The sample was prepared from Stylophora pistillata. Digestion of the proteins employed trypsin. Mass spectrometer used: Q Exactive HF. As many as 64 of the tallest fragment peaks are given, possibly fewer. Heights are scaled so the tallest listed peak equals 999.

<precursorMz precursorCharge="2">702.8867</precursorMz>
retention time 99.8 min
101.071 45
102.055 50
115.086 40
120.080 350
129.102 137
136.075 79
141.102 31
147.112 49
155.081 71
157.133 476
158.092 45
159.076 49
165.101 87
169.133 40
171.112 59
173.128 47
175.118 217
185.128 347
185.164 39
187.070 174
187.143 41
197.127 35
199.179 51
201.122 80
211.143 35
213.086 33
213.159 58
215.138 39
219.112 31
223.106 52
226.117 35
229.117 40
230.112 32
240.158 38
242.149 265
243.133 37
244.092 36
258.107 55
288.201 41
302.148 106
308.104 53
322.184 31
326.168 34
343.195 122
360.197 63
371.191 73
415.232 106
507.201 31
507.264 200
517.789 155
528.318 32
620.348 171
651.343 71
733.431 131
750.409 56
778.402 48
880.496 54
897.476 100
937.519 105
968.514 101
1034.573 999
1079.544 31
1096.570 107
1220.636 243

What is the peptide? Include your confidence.
#1 AIGEPGFLIFANR | very strong

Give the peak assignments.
{"1034.573": "y9", "157.133": "a2", "120.080": "Imm-F", "185.128": "b2", "242.149": "b3", "1220.636": "y11", "175.118": "y1", "507.264": "y4", "187.070": "int GE", "620.348": "y5", "517.789": "y9^2", "733.431": "y6", "343.195": "a4", "302.148": "int PGF", "415.232": "int PGFL", "937.519": "y8", "371.191": "b4", "155.081": "int PG", "360.197": "y3", "171.112": "int IG", "880.496": "y7", "102.055": "Imm-E", "159.076": "int GE-CO", "158.092": "y1-NH3", "528.318": "int PGFLI", "219.112": "int FA"}

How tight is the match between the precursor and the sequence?
Against the calculated m/z of 702.8853, the error is +1.9 ppm.